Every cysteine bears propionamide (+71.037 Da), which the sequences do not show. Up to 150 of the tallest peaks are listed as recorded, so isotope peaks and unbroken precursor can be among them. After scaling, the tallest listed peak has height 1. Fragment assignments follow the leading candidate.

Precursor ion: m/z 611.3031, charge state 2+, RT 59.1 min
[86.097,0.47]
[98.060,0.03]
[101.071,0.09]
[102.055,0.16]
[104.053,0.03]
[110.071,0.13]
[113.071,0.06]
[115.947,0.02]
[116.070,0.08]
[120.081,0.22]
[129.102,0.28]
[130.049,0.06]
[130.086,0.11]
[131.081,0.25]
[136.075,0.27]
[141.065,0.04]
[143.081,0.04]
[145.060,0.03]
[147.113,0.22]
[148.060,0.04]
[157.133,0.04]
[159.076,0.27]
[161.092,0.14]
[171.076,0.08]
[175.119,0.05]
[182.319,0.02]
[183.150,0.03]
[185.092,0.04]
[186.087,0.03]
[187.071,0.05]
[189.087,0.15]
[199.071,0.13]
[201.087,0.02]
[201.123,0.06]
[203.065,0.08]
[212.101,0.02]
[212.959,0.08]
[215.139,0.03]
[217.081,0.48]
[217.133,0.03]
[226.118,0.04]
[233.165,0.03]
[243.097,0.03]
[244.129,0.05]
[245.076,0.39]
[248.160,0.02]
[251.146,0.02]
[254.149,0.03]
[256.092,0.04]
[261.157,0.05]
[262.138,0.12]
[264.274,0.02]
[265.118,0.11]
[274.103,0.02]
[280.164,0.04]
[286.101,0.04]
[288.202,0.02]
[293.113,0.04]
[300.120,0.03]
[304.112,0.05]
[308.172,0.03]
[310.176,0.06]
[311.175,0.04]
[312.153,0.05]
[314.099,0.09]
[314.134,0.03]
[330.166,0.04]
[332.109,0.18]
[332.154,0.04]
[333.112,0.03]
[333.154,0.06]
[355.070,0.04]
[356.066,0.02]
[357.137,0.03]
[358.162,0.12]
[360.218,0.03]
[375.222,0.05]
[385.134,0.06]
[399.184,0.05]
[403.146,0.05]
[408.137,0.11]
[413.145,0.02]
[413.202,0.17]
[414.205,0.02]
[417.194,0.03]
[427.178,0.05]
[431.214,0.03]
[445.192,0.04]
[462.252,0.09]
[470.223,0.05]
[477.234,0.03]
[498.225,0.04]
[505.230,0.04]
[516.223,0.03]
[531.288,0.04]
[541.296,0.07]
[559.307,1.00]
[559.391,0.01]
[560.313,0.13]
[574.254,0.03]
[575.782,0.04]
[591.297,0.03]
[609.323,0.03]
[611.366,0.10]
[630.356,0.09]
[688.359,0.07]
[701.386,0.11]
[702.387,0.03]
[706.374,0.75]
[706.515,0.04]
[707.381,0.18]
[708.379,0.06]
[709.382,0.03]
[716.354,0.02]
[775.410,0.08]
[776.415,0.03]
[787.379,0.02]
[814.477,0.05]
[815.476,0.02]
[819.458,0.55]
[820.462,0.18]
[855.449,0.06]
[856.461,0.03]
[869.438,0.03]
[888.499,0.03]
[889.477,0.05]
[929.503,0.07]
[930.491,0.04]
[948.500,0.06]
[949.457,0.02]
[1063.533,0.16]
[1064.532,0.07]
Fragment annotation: {"559.307": "y5", "706.374": "y6", "819.458": "y7", "217.081": "internal-N[Deamidated]E-CO", "86.097": "immonium L/I", "245.076": "internal-N[Deamidated]E", "129.102": "y1-H2O", "159.076": "b2", "131.081": "a2", "147.113": "y1", "120.081": "immonium F", "707.381": "y6 isotope", "332.109": "internal-SN[Deamidated]E", "820.462": "y7 isotope", "413.202": "internal-PSLD", "1063.533": "y9", "102.055": "immonium E", "560.313": "y5 isotope", "358.162": "internal-N[Deamidated]EI", "262.138": "y2", "130.086": "y1-NH3", "314.099": "internal-SN[Deamidated]E-H2O", "462.252": "y4", "203.065": "internal-SN[Deamidated]", "688.359": "y6-H2O", "1064.532": "y9 isotope", "541.296": "y5-H2O", "708.379": "y6 2nd isotope", "201.123": "internal-SL", "385.134": "b4-H2O", "948.500": "y8", "244.129": "y2-H2O", "375.222": "y3", "403.146": "b4", "261.157": "internal-IF", "930.491": "y8-H2O", "445.192": "internal-SN[Deamidated]EI", "505.230": "internal-N[Deamidated]EIF", "256.092": "b3-H2O", "141.065": "b2-H2O", "185.092": "internal-PS", "575.782": "y10++", "709.382": "y6 3rd isotope", "333.112": "internal-SN[Deamidated]E isotope", "516.223": "b5", "233.165": "internal-IF-CO", "274.103": "b3", "414.205": "internal-PSLD isotope"}
Best hit: ASN[Deamidated]EIFPSLDK
Est. probability: 99%
Chemical formula: C54H84N12O20 | Calculated monoisotopic mass: 1220.5925 Da | Mass error: -0.7 ppm | Share of listed intensity explained: 65% | Source protein: Mitochondrial amidoxime reducing component 2 (MTARC2, Q1LZH1) | Organism: Bos taurus | Measured neutral mass: 1220.592 Da

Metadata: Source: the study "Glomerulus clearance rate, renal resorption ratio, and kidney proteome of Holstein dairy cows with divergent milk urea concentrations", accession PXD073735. The sample is from Bos taurus. Peptides were generated by digestion with trypsin. Instrument = Q Exactive HF.